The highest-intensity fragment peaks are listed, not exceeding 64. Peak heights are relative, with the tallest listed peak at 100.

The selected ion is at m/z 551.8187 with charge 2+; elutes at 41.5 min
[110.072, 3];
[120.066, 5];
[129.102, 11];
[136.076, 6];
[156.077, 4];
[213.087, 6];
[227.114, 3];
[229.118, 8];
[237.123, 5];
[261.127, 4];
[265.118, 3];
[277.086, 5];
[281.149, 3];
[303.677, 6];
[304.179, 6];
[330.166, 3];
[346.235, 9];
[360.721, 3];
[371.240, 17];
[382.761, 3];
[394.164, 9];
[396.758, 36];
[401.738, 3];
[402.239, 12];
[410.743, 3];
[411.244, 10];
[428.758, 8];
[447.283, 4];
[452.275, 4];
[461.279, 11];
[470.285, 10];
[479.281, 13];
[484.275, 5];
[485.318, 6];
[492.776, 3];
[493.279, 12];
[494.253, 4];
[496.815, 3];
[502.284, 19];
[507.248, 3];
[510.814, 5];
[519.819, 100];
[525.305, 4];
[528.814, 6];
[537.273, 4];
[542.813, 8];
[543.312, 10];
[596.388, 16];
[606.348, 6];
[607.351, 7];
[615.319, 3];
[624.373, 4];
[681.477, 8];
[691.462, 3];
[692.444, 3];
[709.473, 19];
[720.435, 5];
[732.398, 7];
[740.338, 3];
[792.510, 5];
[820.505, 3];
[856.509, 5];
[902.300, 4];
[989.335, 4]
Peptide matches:
1) RLTPKLM[+15.9949]EV, firm
Chemical formula: C48H87N13O14S; Share of listed intensity explained: 49%; Bonds covered: 5 of 8; Protein match: Eukaryotic translation initiation factor 3 subunit H (EIF3H, O15372); Residues: 168-176; Precursor neutral mass: 1101.623 Da; Order not fixed by the main ion series: R1-T3, P4-K5
Fragment annotation: 394.164 y3, 507.248 y4, 732.398 y6, 371.240 b3, 596.388 b5, 709.473 b6, 856.509 b7, 428.758 b7²⁺, 493.279 b8²⁺, 229.118 y2-H2O, 330.166 y3-CH4SO, 691.462 b6-H2O, 692.444 b6-NH3, 346.235 b6-H2O²⁺, 792.510 b7-CH4SO, 484.275 b8-H2O²⁺, 681.477 a6, 519.819 precursor-CH4SO²⁺, 542.813 precursor-H2O²⁺, 615.319 internal PKLM[+15.9949]E, 543.312 precursor-H2O²⁺ isotope

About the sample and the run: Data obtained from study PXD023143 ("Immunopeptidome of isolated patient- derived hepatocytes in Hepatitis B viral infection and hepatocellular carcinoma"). Species: Homo sapiens. Sample details: extract: HLA-I bound peptides (immunoprecipitation). No enzymatic digestion preceded the measurement of these peptides. Spectra were recorded on Orbitrap Fusion Lumos using HCD fragmentation.